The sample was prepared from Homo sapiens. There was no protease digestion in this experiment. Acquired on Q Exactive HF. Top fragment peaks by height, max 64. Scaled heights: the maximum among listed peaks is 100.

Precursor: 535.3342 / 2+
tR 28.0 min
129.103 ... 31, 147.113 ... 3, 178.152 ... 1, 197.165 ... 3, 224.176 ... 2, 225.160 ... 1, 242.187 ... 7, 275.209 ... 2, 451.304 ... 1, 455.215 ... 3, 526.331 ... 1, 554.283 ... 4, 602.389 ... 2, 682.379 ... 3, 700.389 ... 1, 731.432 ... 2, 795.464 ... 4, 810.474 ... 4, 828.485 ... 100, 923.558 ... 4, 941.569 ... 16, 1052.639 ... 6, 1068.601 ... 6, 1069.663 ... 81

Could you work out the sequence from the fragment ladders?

A neutral mass of 1068.654 Da follows from the precursor at m/z 535.3342 with charge 2+.

Reading from the C-terminal end, the y series starts at water plus a proton (19.018):
y1 147.113: +128.095 = K
y2 275.209: +128.096 = K
y 602.389: +327.180 = an unassigned stretch
y 731.432: +129.043 = E
y 828.485: +97.053 = P
y 941.569: +113.084 = L/I
Last y ion to whole peptide (MH+): 128.09 = K

The b-ion series, read from the N-terminus, with a start of 1.007 (one proton):
b2 242.187: +241.180 = perhaps K + L/I (order unknown)
b 795.464: +553.277 = an unassigned stretch
b 923.558: +128.094 = K
What remains between the final b ion and the whole peptide (MH+, less water)? 128.09 = K

Result: KLPE[327.180]KK, incomplete where a mass is shown. L = Leu or Ile.

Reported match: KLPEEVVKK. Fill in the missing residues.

The gap of 327.180 is EVV, calculated 327.179.
Whole peptide: calculated 1068.654 Da, measured 1068.654.

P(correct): 0.99
Peak identities:
129.10 → y1-18
147.11 → y1
224.18 → b2-18
225.16 → b2-17
242.19 → b2
275.21 → y2
455.22 → int PEEV
526.33 → precursor-18(2+)
554.28 → int PEEVV
602.39 → y5
682.38 → int PEEVVK
731.43 → y6
795.46 → b7
810.47 → y7-18
828.49 → y7
923.56 → b8
941.57 → y8
1069.66 → precursor